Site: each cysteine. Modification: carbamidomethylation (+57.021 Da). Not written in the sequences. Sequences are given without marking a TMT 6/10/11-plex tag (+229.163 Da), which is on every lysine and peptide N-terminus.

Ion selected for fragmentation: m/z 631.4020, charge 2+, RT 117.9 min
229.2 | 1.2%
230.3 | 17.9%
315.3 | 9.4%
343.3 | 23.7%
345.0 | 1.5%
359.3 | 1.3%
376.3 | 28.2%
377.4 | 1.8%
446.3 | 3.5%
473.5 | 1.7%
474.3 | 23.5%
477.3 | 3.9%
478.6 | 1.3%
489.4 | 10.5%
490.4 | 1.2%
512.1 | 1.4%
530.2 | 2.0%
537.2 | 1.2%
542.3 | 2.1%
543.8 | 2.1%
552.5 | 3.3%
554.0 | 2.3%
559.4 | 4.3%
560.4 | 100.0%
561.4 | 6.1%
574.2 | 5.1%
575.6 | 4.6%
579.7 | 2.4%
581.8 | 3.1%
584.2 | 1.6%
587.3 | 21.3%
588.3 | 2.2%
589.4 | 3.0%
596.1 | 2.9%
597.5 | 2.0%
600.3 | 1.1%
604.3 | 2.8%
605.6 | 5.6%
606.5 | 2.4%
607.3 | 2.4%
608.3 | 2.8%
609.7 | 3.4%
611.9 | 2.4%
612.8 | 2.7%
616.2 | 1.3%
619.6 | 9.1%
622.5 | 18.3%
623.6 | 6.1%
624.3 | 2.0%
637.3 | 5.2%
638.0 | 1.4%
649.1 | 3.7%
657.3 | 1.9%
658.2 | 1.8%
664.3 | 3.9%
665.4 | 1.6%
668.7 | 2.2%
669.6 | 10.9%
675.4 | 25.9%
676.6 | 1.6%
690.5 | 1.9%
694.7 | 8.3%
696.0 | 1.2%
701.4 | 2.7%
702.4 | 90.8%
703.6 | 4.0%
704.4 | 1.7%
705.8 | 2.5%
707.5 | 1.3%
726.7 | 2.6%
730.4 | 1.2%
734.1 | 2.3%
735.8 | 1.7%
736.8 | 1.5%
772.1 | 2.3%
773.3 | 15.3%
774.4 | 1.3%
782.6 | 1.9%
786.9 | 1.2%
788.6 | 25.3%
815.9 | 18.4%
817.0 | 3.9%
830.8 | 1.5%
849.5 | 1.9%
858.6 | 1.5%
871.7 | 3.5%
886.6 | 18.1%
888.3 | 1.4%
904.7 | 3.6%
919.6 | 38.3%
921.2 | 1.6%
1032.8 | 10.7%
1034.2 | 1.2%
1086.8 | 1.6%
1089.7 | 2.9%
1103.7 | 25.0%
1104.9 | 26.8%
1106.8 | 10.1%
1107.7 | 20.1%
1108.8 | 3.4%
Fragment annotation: 376.3 (y1) | 489.4 (y2) | 560.4 (y3) | 675.4 (y4) | 788.6 (y5) | 919.6 (y6) | 343.3 (b1) | 474.3 (b2) | 587.3 (b3) | 702.4 (b4) | 773.3 (b5) | 886.6 (b6) | 542.3 (y3-H2O) | 315.3 (a1) | 446.3 (a2) | 559.4 (a3) | 622.5 (precursor-H2O++) | 377.4 (y1 13C) | 490.4 (y2 13C) | 561.4 (y3 13C) | 588.3 (b3 13C) | 703.6 (b4 13C) | 774.4 (b5 13C)
Sequence: LMLDALK
Probability: 0.99
Not ruled out: none close
PTMs: only the fixed ones
Monoisotopic mass: 1260.7881 Da
Precursor mass error: +1.0 ppm
Bond coverage: 6 of 6
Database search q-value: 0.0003
Residues whose order the peaks leave open: none

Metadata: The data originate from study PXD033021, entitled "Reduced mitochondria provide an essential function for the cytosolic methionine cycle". The sample was prepared from Paratrimastix pyriformis. Recorded for this sample: material: cells; tmt channels: differential centrifugation subcellular fractions (LOPIT). Digestion was done with trypsin. Peptides were fragmented with CID and the spectra were recorded on Orbitrap Fusion. Fragment tolerance: 0.5 m/z.